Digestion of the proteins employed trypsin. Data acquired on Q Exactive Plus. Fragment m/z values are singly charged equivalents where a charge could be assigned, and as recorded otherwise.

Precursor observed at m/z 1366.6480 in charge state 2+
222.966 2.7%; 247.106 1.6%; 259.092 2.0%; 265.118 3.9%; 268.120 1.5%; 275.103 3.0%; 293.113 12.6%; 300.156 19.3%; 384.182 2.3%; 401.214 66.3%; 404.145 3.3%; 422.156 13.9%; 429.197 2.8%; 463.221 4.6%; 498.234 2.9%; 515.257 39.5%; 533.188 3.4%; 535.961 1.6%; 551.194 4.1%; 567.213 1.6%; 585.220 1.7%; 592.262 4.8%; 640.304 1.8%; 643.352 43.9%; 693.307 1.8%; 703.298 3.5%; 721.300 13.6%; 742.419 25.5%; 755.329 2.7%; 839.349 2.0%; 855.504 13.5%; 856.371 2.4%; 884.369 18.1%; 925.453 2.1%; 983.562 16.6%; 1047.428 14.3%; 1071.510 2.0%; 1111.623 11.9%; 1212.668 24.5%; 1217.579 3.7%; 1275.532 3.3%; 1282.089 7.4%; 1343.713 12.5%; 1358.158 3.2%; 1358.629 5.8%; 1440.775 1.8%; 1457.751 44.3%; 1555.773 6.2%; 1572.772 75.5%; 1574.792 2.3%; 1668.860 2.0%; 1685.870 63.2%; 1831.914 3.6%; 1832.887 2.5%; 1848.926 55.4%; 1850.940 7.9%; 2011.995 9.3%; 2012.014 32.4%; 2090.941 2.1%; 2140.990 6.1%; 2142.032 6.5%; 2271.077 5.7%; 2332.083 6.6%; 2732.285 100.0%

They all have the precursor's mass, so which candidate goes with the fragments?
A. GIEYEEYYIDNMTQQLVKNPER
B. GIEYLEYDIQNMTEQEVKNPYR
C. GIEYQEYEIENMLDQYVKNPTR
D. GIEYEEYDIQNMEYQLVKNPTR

A: GIEYEEYYIDNMTQQLVKNPER. b and y ions that find a matching peak: 22 for A, 2 for B, 5 for C and 7 for D.

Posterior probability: 99%
Peak assignments: [(401.214, "y3"), (515.257, "y4"), (643.352, "y5"), (742.419, "y6"), (855.504, "y7"), (983.562, "y8"), (1111.623, "y9"), (1212.668, "y10"), (1343.713, "y11"), (1457.751, "y12"), (1572.772, "y13"), (1685.870, "y14"), (1848.926, "y15"), (2011.995, "y16"), (300.156, "b3"), (463.221, "b4"), (592.262, "b5"), (721.300, "b6"), (884.369, "b7"), (1047.428, "b8"), (1275.532, "b10"), (2332.083, "b19"), (384.182, "y3-NH3"), (498.234, "y4-NH3"), (1831.914, "y15-NH3"), (703.298, "b6-H2O"), (693.307, "a6"), (856.371, "a7"), (2732.285, "parent"), (259.092, "internal EE"), (265.118, "internal EY-CO"), (275.103, "internal EY-H2O"), (293.113, "internal EY"), (404.145, "internal EYE-H2O"), (422.156, "internal EYE"), (551.194, "internal EYEE"), (585.220, "internal YEEY")]